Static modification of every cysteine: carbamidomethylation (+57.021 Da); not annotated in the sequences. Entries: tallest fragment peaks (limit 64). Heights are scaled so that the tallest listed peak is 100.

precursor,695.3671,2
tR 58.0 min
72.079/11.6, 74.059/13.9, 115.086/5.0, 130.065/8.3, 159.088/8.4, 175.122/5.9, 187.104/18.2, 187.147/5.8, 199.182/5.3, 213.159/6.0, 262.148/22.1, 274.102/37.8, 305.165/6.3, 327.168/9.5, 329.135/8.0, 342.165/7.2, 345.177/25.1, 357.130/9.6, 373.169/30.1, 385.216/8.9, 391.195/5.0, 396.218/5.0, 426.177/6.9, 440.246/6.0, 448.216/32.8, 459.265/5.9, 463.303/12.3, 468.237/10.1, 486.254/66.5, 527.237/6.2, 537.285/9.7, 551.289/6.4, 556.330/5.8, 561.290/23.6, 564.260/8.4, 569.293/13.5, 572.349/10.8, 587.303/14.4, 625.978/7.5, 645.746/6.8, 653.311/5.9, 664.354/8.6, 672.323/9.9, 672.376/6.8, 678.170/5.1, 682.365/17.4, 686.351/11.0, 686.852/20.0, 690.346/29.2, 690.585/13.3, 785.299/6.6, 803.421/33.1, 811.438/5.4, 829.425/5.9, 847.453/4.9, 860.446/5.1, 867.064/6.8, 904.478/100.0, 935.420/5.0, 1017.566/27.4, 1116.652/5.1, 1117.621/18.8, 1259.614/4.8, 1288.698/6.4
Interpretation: [Formyl]-SEKITITNDKGR 0.40; else another sequence or form 0.60
Neutral mass: 1388.720 Da
Labelled peaks: y1 (175.122); y6 (690.346); y7 (803.421); y8 (904.478); y9 (1017.566); b3 (373.169); b4 (486.254); b5 (587.303); b4-H2O (468.237); b5-H2O (569.293); b6-H2O (682.365); a3 (345.177); prec-H2O^2 (686.351); prec-NH3^2 (686.852); immonium T (74.059)

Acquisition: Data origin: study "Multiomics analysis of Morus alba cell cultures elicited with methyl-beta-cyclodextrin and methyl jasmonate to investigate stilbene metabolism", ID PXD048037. Sample organism: Morus alba. Experimental condition: material: suspension culture cells; extract: total protein, phenol extraction, tryptic digest; time: 24 h. Digestion of the proteins employed trypsin. The instrument in this experiment was 6550 iFunnel Q-TOF LC/MS; ions were fragmented by CID.